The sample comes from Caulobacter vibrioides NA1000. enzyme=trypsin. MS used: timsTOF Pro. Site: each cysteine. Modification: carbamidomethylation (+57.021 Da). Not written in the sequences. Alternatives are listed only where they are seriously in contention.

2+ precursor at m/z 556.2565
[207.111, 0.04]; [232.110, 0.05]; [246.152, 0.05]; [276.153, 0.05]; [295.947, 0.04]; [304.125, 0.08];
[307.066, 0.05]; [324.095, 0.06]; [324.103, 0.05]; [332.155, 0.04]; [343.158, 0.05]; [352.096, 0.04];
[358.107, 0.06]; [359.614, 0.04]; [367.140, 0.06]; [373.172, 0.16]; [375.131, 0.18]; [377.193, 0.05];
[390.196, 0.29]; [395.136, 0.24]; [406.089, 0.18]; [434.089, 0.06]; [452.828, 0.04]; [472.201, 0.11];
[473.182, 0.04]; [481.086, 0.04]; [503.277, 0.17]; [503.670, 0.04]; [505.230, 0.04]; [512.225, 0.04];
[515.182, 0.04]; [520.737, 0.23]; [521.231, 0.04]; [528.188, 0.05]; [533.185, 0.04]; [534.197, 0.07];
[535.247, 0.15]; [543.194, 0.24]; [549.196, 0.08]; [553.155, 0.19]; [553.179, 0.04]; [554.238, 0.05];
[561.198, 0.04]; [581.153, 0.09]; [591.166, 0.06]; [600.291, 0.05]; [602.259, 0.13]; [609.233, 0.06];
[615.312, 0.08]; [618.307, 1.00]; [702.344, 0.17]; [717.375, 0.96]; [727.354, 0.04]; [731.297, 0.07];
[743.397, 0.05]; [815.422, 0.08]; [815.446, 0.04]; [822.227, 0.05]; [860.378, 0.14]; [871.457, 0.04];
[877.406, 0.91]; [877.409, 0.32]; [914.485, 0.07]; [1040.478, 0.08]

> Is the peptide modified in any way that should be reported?
No.

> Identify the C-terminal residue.
Lysine (K).

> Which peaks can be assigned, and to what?
276.153 is y2+ +EK, 390.196 is y3+ +N, 503.277 is y4+ +L, 618.307 is y5+ +D, 717.375 is y6+ +V, 877.409 is y7+ +C, 1040.478 is y8+ +Y, 520.737 is y8++, 395.136 is b3+ +AYC, 609.233 is b5+ +VD, 373.172 is y3-NH3+, 600.291 is y5-H2O+, 860.378 is y7-NH3+, 512.225 is y8-NH3++, 207.111 is a2+, 367.140 is a3+, 343.158 is internal DLN, 375.131 is internal CVD, 472.201 is internal DLNE

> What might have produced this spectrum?
1. AYCVDLNEK | 99%

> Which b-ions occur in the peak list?
b3 and b5.

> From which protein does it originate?
ATP-dependent clp protease ATP-binding subunit ClpA (clpA, A0A0H3C9D6), residues 183 to 191.

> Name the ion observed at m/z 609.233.
The ion observed at m/z 609.233 is b5+. It represents the first 5 residues (AYCVD), charge 1+.